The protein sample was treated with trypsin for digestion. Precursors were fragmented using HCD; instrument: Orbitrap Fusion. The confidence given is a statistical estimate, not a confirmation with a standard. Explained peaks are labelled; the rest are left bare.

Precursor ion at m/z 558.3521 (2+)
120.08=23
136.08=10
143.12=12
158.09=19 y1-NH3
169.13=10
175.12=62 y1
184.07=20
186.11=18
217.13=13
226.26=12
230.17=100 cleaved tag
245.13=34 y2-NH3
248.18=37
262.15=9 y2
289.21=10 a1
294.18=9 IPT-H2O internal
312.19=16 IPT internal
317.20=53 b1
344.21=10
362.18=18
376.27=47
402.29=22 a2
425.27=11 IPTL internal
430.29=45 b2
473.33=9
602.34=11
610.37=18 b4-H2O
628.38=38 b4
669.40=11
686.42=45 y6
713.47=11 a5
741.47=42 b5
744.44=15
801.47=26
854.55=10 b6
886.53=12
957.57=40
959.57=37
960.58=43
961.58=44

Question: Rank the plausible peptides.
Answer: {"(tmt)-SIPTLISR": "confident"}

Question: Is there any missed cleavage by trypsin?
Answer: It has none.

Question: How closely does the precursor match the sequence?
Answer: Taking 558.3529 as the calculated m/z, the error equals -1.5 ppm.